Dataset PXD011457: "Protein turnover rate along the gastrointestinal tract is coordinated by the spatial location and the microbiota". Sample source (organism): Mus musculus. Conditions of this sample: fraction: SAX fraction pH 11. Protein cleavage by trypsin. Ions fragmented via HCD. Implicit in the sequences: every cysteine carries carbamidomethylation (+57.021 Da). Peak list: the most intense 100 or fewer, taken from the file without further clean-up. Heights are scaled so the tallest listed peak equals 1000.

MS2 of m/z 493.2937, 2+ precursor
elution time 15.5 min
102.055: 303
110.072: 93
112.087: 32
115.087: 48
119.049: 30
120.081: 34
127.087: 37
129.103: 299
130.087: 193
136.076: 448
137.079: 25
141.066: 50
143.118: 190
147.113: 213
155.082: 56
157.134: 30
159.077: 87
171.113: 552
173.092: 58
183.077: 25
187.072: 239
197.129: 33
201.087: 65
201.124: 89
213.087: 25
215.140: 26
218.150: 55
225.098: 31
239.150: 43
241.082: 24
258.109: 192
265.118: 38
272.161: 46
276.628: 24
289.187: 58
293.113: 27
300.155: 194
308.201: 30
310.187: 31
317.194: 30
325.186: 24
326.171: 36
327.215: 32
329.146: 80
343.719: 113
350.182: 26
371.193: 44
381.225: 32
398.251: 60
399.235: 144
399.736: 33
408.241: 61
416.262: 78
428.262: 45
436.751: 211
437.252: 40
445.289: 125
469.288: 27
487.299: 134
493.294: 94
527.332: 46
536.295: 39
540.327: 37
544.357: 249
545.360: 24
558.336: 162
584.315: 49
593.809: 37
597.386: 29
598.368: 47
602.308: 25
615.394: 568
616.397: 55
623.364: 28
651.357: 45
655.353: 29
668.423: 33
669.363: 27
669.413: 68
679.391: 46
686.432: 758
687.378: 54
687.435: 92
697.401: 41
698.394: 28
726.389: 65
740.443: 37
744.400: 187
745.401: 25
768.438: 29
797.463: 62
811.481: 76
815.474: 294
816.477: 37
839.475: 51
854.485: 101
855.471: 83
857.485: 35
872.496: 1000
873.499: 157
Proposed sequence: LGEAAVRAAK
Conf.: 99%
Competing matches: none
Elemental formula: C42H76N14O13
Bond coverage: 9 of 9
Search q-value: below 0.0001
Protein: Methylcrotonoyl-CoA carboxylase subunit alpha, mitochondrial (Mccc1, Q99MR8)
Precursor neutral mass: 984.573 Da
Fragment ions: 102.055: E immonium; 112.087: R-NH3 immonium; 129.103: y1-H2O; 130.087: y1-NH3; 143.118: a2; 147.113: y1; 159.077: internal-GE-CO; 171.113: b2; 173.092: internal-EA-CO; 183.077: internal-EA-H2O; 187.072: internal-GE; 201.087: internal-EA; 201.124: y2-NH3; 218.150: y2; 258.109: internal-GEA; 272.161: a3; 289.187: y3; 300.155: b3; 308.201: y6 2+; 327.215: internal-AVR; 329.146: internal-GEAA; 343.719: y7 2+; 371.193: b4; 398.251: internal-AAVR; 399.235: y8-H2O 2+; 399.736: y8-H2O 2+ isotope; 408.241: y8 2+; 428.262: y4-NH3; 436.751: y9 2+; 437.252: y9 2+ isotope; 445.289: y4; 493.294: precursor 2+; 527.332: y5-NH3; 544.357: y5; 545.360: y5 isotope; 598.368: y6-NH3; 615.394: y6; 616.397: y6 isotope; 679.391: b7-H2O; 686.432: y7; 687.435: y7 isotope; 697.401: b7; 740.443: a8; 768.438: b8; 797.463: y8-H2O; 811.481: a9; 815.474: y8; 816.477: y8 isotope; 839.475: b9; 854.485: y9-H2O; 855.471: y9-NH3; 872.496: y9; 873.499: y9 isotope